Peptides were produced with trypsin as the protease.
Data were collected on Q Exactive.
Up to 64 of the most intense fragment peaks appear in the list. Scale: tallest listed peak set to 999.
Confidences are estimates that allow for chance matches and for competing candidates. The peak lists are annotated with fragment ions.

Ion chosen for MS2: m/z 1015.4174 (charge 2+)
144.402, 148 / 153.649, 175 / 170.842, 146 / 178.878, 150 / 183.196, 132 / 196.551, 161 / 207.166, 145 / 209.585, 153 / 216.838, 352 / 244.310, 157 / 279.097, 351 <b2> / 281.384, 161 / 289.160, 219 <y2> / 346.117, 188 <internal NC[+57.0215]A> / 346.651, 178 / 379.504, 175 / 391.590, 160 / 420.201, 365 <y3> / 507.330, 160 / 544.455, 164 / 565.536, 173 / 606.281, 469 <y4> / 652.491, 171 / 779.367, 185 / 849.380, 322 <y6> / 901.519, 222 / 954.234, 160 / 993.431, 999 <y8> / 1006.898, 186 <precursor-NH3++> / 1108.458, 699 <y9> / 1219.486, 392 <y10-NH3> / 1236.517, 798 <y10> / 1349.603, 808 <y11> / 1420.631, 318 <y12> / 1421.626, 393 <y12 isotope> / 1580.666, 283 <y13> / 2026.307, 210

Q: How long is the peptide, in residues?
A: Peptide length = 17 residues.

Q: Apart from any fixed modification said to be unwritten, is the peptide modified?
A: Yes, the peptide is modified: carbamidomethylation on C5.

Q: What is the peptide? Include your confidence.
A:
1) YDGNC[+57.0215]ALQDGSGWWMNR [confident, 99%]

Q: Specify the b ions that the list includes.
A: b2.

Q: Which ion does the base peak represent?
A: Identity of m/z 993.431: y8 - the last 8 residues (GSGWWMNR), charge 1+.

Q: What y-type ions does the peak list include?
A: y2, y3, y4, y6, y8, y9, y10, y11, y12 and y13.